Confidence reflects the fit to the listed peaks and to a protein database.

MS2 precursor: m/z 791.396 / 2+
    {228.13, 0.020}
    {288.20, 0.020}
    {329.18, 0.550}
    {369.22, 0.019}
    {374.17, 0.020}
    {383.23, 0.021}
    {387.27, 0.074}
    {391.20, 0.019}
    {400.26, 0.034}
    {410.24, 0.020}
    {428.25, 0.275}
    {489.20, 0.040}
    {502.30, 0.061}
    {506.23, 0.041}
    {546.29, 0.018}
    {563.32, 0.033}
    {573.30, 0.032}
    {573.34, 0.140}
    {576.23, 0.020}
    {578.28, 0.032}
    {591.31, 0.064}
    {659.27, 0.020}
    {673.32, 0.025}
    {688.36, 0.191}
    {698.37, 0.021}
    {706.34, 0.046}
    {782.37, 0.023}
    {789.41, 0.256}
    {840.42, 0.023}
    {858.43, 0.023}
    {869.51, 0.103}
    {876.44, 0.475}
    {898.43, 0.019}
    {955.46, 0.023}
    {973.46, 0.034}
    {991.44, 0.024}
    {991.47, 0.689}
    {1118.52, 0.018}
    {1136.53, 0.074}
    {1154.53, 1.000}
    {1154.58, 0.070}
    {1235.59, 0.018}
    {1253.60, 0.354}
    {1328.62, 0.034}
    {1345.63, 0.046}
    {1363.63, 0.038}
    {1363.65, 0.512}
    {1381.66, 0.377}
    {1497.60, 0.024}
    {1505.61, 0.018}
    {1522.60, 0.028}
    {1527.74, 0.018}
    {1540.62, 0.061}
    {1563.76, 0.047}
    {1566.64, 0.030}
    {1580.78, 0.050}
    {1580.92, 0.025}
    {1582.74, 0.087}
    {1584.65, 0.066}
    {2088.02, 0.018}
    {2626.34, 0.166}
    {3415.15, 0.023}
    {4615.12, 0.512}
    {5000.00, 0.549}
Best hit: SIQVYDSTDADVLR
Match confidence: confident, 99%
Molecular formula: C67H108N18O26
Calculated monoisotopic mass: 1580.7682 Da
Share of listed intensity explained: 70%
Backbone bonds with an ion: 11 of 13
Measured neutral mass: 1580.777 Da
Order not shown by the fragments: S1-I2, L13-R14
Peak identities: 228.13 int(QV) | 288.20 y2 | 329.18 b3 | 387.27 y3 | 391.20 int(QVY) | 400.26 a4 | 410.24 b4-H2O | 428.25 b4 | 502.30 y4 | 506.23 int(QVYD) | 563.32 a5 | 573.30 b5-H2O | 573.34 y5 | 591.31 b5 | 688.36 y6 | 706.34 b6 | 789.41 y7 | 876.44 y8 | 973.46 y9-H2O | 991.44 b9-H2O | 991.47 y9 | 1136.53 y10-H2O | 1154.53 y10 | 1235.59 y11-H2O | 1253.60 y11 | 1363.65 y12-H2O | 1381.66 y12

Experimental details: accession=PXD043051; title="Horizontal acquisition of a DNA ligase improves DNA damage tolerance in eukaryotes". The sample was sourced from Adineta vaga. The sample: material: whole animal soluble protein extract. Proteolytic enzyme: trypsin. The instrument used was timsTOF Pro.